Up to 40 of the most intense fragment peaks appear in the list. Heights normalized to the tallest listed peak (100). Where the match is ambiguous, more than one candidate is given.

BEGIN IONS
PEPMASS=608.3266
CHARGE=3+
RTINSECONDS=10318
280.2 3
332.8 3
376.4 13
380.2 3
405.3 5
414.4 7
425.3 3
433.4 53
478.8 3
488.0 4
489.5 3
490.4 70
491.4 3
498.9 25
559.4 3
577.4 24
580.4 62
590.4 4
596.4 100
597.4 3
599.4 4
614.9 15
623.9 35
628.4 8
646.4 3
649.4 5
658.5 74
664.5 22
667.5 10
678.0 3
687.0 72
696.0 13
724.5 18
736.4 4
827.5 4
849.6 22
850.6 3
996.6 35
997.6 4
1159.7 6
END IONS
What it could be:
1. (+229.16)-DLYDIFYSSGGK(+229.16) | 0.99
Modifications: a TMT 6/10/11-plex tag on the N-terminus and a TMT 6/10/11-plex tag on K12
Calculated monoisotopic mass: 1821.9555 Da
Error: +1.4 ppm
Intensity explained: 82%
Backbone bonds with an ion: 8 of 11
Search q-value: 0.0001
Protein match: Zinc finger protein 318 (ZNF318, Q5VUA4)
Taxon: Homo sapiens
Observed mass: 1821.958 Da
Order not fixed by the main ion series: D1-D4
Explained peaks:
658.5,b9-H2O 2+
687.0,b10-H2O 2+
490.4,y3
580.4,b7 2+
433.4,y2
996.6,b6
623.9,b8 2+
498.9,b6 2+
577.4,y4
849.6,b5
664.5,y5
724.5,b11 2+
614.9,b8-H2O 2+
376.4,y1
696.0,b10 2+
667.5,b9 2+
414.4,y6 2+
1159.7,b7
405.3,y6-H2O 2+
488.0,y7 2+
997.6,b6 isotope
827.5,y6
736.4,b4
491.4,y3 isotope
332.8,y5 2+
559.4,y4-H2O
478.8,y7-H2O 2+
850.6,b5 isotope
646.4,y5-H2O

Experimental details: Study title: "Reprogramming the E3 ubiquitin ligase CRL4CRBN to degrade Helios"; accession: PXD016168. The sample material stems from Homo sapiens. Conditions of this sample: run type: fraction series; strain: Jurkat; material: cells; health: T-cell acute lymphoblastic leukemia cell line; time: 4 hours; tmt channels: vehicle (DMSO) x3, ALV1 1 µM, ALV2 1 µM; fraction: 11. enzyme=trypsin. Setup: Orbitrap Fusion Lumos, CID. Fragment masses are of low resolution, good to about 0.5 m/z.